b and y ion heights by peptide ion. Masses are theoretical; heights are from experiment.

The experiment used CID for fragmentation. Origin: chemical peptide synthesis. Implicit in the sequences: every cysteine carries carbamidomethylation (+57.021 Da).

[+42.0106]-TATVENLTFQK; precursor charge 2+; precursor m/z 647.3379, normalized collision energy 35
1147.563 | 6 [b10]
1079.573 | 3 [y9]
1019.504 | 5 [b9]
978.525 | 13 [y8]
879.457 | 71 [y7]
872.436 | 74 [b8]
771.388 | 96 [b7]
750.414 | 31 [y6]
658.304 | 9 [b6]
636.372 | 12 [y5]
575.809 | 29 [y10 2+]
544.261 | 15 [b5]
540.290 | 19 [y9 2+]
523.287 | 100 [y4]
489.766 | 5 [y8 2+]
440.232 | 1 [y7 2+]
422.240 | 65 [y3]
415.219 | 19 [b4]
375.711 | 4 [y6 2+]
316.150 | 11 [b3]
275.171 | 6 [y2]
215.103 | 2 [b2]

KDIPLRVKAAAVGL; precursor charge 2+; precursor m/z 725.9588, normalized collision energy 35
1322.815 | 1 [y13]
1207.788 | 8 [y12]
1094.704 | 11 [y11]
1092.689 | 8 [b10]
1021.652 | 8 [b9]
950.615 | 11 [b8]
884.568 | 4 [y9]
822.520 | 5 [b7]
661.911 | 10 [y13 2+]
660.411 | 6 [b13 2+]
631.901 | 10 [b12 2+]
629.398 | 4 [y7]
604.398 | 100 [y12 2+]
582.367 | 4 [b11 2+]
567.350 | 3 [b5]
547.856 | 6 [y11 2+]
546.848 | 8 [b10 2+]
511.329 | 2 [b9 2+]
501.303 | 3 [y6]
499.329 | 2 [y10 2+]
475.811 | 2 [b8 2+]
454.266 | 2 [b4]
442.787 | 1 [y9 2+]
430.266 | 2 [y5]
359.229 | 1 [y4]
357.213 | 5 [b3]
244.129 | 5 [b2]

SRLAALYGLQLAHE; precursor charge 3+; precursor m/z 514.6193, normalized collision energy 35
945.552 | 4 [b9]
930.468 | 7 [y8]
832.468 | 16 [b8]
775.446 | 20 [b7]
767.405 | 31 [y7]
710.383 | 12 [y6]
697.899 | 26 [b13 2+]
649.859 | 9 [y12 2+]
629.369 | 84 [b12 2+]
612.383 | 23 [b6]
597.299 | 43 [y5]
593.851 | 100 [b11 2+]
537.309 | 35 [b10 2+]
499.299 | 11 [b5]
473.279 | 39 [b9 2+]
469.241 | 43 [y4]
465.738 | 36 [y8 2+]
428.262 | 7 [b4]
416.737 | 26 [b8 2+]
388.227 | 30 [b7 2+]
384.206 | 24 [y7 2+]
357.224 | 11 [b3]
356.156 | 64 [y3]
355.695 | 3 [y6 2+]
306.695 | 5 [b6 2+]
299.153 | 11 [y5 2+]
285.119 | 53 [y2]
244.140 | 1 [b2]

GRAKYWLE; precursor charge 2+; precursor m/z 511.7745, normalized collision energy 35
875.489 | 6 [b7]
809.419 | 3 [y6]
762.405 | 27 [b6]
610.287 | 1 [y4]
576.325 | 17 [b5]
483.264 | 4 [y7 2+]
447.224 | 14 [y3]
438.248 | 100 [b7 2+]
413.262 | 16 [b4]
381.706 | 13 [b6 2+]
288.666 | 1 [b5 2+]
285.167 | 1 [b3]
261.145 | 14 [y2]
214.130 | 3 [b2]
148.060 | 1 [y1]

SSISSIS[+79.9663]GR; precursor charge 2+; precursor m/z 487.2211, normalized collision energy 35
799.323 | 16 [b8]
742.302 | 3 [b7]
686.287 | 100 [y6]
599.255 | 44 [y5]
575.304 | 6 [b6]
512.223 | 19 [y4]
462.219 | 8 [b5]
443.705 | 19 [y8 2+]
399.139 | 34 [y3]
375.187 | 20 [b4]
343.647 | 4 [y6 2+]
300.131 | 1 [y5 2+]
288.155 | 15 [b3]
232.140 | 9 [y2]
175.071 | 10 [b2]

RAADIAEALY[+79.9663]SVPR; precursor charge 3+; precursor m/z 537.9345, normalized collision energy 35
911.495 | 8 [b9]
885.423 | 7 [y7]
814.386 | 21 [y6]
798.410 | 40 [b8]
728.348 | 14 [y13 2+]
727.373 | 27 [b7]
719.342 | 12 [b13 2+]
701.302 | 78 [y5]
692.829 | 37 [y12 2+]
670.816 | 30 [b12 2+]
621.282 | 85 [b11 2+]
599.797 | 6 [y10 2+]
598.331 | 14 [b6]
577.766 | 82 [b10 2+]
527.294 | 22 [b5]
507.736 | 31 [y8 2+]
458.272 | 44 [y4]
456.251 | 66 [b9 2+]
443.215 | 46 [y7 2+]
414.210 | 7 [b4]
407.697 | 66 [y6 2+]
399.709 | 40 [b8 2+]
371.240 | 35 [y3]
364.190 | 13 [b7 2+]
351.155 | 3 [y5 2+]
299.183 | 4 [b3]
272.172 | 100 [y2]
264.150 | 1 [b5 2+]
229.640 | 3 [y4 2+]
228.146 | 6 [b2]
186.124 | 3 [y3 2+]
175.119 | 8 [y1]

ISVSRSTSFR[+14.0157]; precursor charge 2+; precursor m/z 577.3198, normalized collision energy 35
965.505 | 100 [b9]
953.516 | 2 [y8]
854.448 | 4 [y7]
818.437 | 26 [b8]
767.416 | 2 [y6]
731.405 | 11 [b7]
630.357 | 7 [b6]
611.315 | 96 [y5]
543.325 | 42 [b5]
524.283 | 24 [y4]
520.778 | 38 [y9 2+]
483.256 | 6 [b9 2+]
477.262 | 31 [y8 2+]
427.728 | 18 [y7 2+]
423.235 | 18 [y3]
409.722 | 2 [b8 2+]
387.224 | 4 [b4]
384.212 | 12 [y6 2+]
366.206 | 3 [b7 2+]
336.203 | 13 [y2]
315.682 | 1 [b6 2+]
306.161 | 3 [y5 2+]
300.192 | 3 [b3]
272.166 | 4 [b5 2+]
201.123 | 11 [b2]
189.135 | 46 [y1]

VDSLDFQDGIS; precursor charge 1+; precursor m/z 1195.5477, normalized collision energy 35
1090.505 | 100 [b10]
981.452 | 3 [y9]
977.421 | 10 [b9]
920.400 | 14 [b8]
805.373 | 9 [b7]
677.314 | 2 [b6]
666.309 | 3 [y6]
530.246 | 1 [b5]
519.241 | 2 [y5]

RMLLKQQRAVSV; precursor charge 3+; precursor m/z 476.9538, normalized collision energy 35
915.537 | 1 [y8]
787.442 | 14 [y7]
770.471 | 7 [b6]
659.383 | 18 [y6]
656.388 | 48 [b11 2+]
642.412 | 33 [b5]
636.876 | 7 [y11 2+]
612.872 | 100 [b10 2+]
571.356 | 5 [y10 2+]
563.337 | 13 [b9 2+]
531.325 | 12 [y5]
527.819 | 6 [b8 2+]
514.317 | 28 [b4]
458.272 | 33 [y8 2+]
449.768 | 21 [b7 2+]
401.233 | 12 [b3]
394.225 | 11 [y7 2+]
385.739 | 35 [b6 2+]
375.224 | 10 [y4]
330.195 | 2 [y6 2+]
321.710 | 2 [b5 2+]
288.149 | 2 [b2]
257.662 | 2 [b4 2+]
205.118 | 16 [y2]
201.120 | 2 [b3 2+]

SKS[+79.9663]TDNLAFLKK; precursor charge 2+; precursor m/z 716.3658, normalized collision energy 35
1285.619 | 18 [b11]
1216.597 | 33 [y10]
1157.524 | 28 [b10]
1049.599 | 65 [y9]
1044.440 | 26 [b9]
948.551 | 14 [y8]
897.371 | 16 [b8]
833.524 | 100 [y7]
826.334 | 15 [b7]
719.481 | 3 [y6]
672.850 | 76 [y11 2+]
643.313 | 38 [b11 2+]
608.802 | 49 [y10 2+]
606.397 | 41 [y5]
599.207 | 55 [b5]
579.266 | 17 [b10 2+]
535.360 | 48 [y4]
525.303 | 11 [y9 2+]
522.724 | 2 [b9 2+]
474.779 | 2 [y8 2+]
413.671 | 9 [b7 2+]
388.292 | 18 [y3]
383.133 | 14 [b3]
360.244 | 3 [y6 2+]
357.129 | 7 [b6 2+]
275.208 | 18 [y2]
216.134 | 24 [b2]

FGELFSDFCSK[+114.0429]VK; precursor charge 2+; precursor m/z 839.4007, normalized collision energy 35
1531.689 | 11 [b12]
1432.620 | 5 [b11]
1344.662 | 8 [y10]
1231.578 | 60 [y9]
1190.482 | 2 [b10]
1103.450 | 4 [b9]
1084.509 | 100 [y8]
997.477 | 32 [y7]
943.420 | 4 [b8]
882.450 | 31 [y6]
796.351 | 11 [b7]
765.867 | 7 [y12 2+]
737.356 | 6 [y11 2+]
735.382 | 23 [y5]
681.324 | 3 [b6]
672.834 | 13 [y10 2+]
616.292 | 4 [y9 2+]
594.292 | 9 [b5]
575.351 | 15 [y4]
542.758 | 2 [y8 2+]
499.242 | 2 [y7 2+]
488.319 | 5 [y3]
447.224 | 13 [b4]
334.140 | 13 [b3]
246.181 | 1 [y2]